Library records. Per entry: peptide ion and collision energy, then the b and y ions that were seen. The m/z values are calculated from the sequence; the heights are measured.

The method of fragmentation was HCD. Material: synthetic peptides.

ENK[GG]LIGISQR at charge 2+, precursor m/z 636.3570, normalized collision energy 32
175.119	7	y1
244.093	1	b2
303.178	3	y2
390.210	30	y3
485.272	1	b8++
486.231	10	b3
503.294	8	y4
514.814	3	y8++
560.315	100	y5
599.315	4	b4
673.399	76	y6
712.399	2	b5
786.483	50	y7
1028.621	9	y8

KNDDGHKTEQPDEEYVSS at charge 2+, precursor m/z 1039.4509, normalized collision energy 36
106.050	2	y1
193.082	17	y2
243.145	8	b2
292.150	4	y3
358.172	18	b3
455.214	2	y4
473.199	30	b4
530.221	6	b5
577.265	10	b10++
584.256	2	y5
625.792	3	b11++
667.279	47	b6
683.305	27	b12++
706.315	4	y12++
747.826	33	b13++
795.374	35	b7
803.355	32	y14++
812.348	100	b14++
893.879	87	b15++
896.422	7	b8
925.379	12	y8
943.414	36	b16++
986.930	12	b17++
1025.465	22	b9
1153.523	49	b10
1365.603	5	b12
1494.646	2	b13

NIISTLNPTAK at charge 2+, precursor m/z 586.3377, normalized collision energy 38
147.113	6	y1
218.150	16	y2
228.134	63	b2
319.198	8	y3
341.218	9	b3
416.250	100	y4
529.298	3	b5
530.293	26	y5
643.377	11	y6
744.425	13	y7
831.457	42	y8
944.541	28	y9
954.525	3	b9

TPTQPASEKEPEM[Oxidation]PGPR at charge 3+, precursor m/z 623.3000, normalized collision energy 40
175.119	6	y1
199.108	81	b2
213.627	5	y4++
272.172	8	y2
287.144	2	y5++
300.155	16	b3
329.193	8	y3
400.192	19	y7++
426.246	100	y4
428.214	23	b4
528.761	5	y9++
573.281	19	y5
596.304	6	b6
636.798	5	y11++
672.317	5	y12++
702.324	11	y6
720.843	16	y13++
799.377	62	y7
835.396	2	y15++
928.419	16	y8
1056.514	6	y9
1185.557	2	y10
1272.589	3	y11
1343.626	2	y12
1440.679	3	y13

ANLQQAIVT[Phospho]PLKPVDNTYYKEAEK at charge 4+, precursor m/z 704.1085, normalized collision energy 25
147.113	6	y1
186.087	69	b2
299.171	35	b3
384.200	4	y6++
427.230	18	b4
555.289	8	b5
598.981	12	y15+++
626.326	8	b6
659.319	7	y16+++
692.341	24	y17+++
728.851	25	y12++
730.036	41	y18+++
753.715	100	y19+++
767.393	9	y6
796.401	87	y20+++
839.088	45	y21+++
876.782	78	y22+++
897.967	14	y15++
930.457	7	y7
1038.008	14	y17++
1094.551	7	y18++
1194.098	8	y20++

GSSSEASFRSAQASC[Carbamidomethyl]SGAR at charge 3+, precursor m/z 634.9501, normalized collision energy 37
145.061	10	b2
175.119	12	y1
246.156	1	y2
275.624	1	y5++
303.178	4	y3
390.210	9	y4
550.240	10	y5
575.773	7	y11++
637.272	19	y6
649.307	15	y12++
692.823	50	y13++
708.309	23	y7
728.341	100	y14++
792.863	43	y15++
836.368	51	y8
879.895	27	y17++
907.405	9	y9
994.437	20	y10

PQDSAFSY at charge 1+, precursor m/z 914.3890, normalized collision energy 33
182.081	1	y1
226.119	61	b2
269.113	5	y2
341.146	100	b3
416.182	3	y3
428.178	40	b4
499.215	30	b5
646.283	12	b6
733.315	4	b7

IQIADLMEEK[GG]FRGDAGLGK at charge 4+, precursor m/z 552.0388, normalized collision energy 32
147.113	13	y1
204.134	21	y2
242.150	40	b2
317.218	4	y3
355.234	7	b3
445.277	21	y5
460.751	7	y9++
517.924	3	y13+++
541.298	24	b5
581.820	15	y10++
617.325	8	y7
646.341	51	y11++
654.382	12	b6
710.863	100	y12++
776.383	70	y13++
832.925	24	y14++
890.438	41	y15++
920.495	4	y9
925.957	38	y16++

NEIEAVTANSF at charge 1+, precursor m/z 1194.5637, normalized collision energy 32
244.093	100	b2
253.118	5	y2
357.177	82	b3
367.161	5	y3
486.219	59	b4
539.246	12	y5
557.257	59	b5
638.314	7	y6
656.325	15	b6
757.373	8	b7

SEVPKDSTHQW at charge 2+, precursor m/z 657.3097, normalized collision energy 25
217.082	50	b2
316.150	21	b3
333.156	14	y2
491.235	14	b9++
499.738	100	y8++
549.272	36	y9++
555.265	79	b10++
981.464	29	b9
998.469	71	y8

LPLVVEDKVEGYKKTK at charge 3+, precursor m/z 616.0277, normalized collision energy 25
147.113	10	y1
211.144	57	b2
248.160	10	y2
324.228	20	b3
362.721	3	y6++
423.297	17	b4
476.777	7	y8++
522.365	7	b5
540.824	10	y9++
598.338	13	y10++
662.859	20	y11++
712.393	90	y12++
724.435	10	y6
761.927	97	y13++
818.469	100	y14++
853.478	13	y7
866.996	53	y15++
894.529	3	b8
952.546	3	y8

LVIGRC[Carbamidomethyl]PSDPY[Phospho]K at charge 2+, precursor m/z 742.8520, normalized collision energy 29
147.113	7	y1
213.160	12	b2
390.142	10	y2
487.195	99	y3
539.366	6	b5
580.234	3	y9++
602.222	2	y4
636.776	19	y10++
669.799	2	b11++
686.310	5	y11++
699.397	6	b6
883.482	7	b8
946.338	4	y7
998.509	100	b9
1159.460	6	y9
1272.544	7	y10
1338.591	3	b11

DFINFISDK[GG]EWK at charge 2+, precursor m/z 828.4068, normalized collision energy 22
147.113	14	y1
263.103	49	b2
333.192	20	y2
376.187	27	b3
462.235	11	y3
490.230	23	b4
583.796	2	y8++
637.298	55	b5
640.817	36	y9++
697.359	52	y10++
704.373	16	y4
750.382	27	b6
770.893	8	y11++
819.400	50	y5
837.414	7	b7
906.432	100	y6
952.441	4	b8
1019.516	76	y7
1166.584	42	y8
1194.579	4	b9
1280.627	61	y9
1323.622	11	b10
1393.711	6	y10
1509.701	8	b11

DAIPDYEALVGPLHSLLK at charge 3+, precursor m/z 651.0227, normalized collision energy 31
147.113	10	y1
187.071	48	b2
260.197	8	y2
300.155	19	b3
373.281	3	y3
404.258	8	y7++
432.769	13	y8++
460.313	11	y4
482.303	6	y9++
574.364	4	y11++
597.372	11	y5
638.885	2	y12++
675.298	1	b6
710.456	3	y6
720.417	11	y13++
777.930	5	y14++
807.509	28	y7
826.456	60	y15++
864.530	100	y8
882.998	4	y16++
963.599	46	y9
1076.683	22	y10
1147.720	19	y11
1276.762	7	y12
1439.826	3	y13
1554.853	2	y14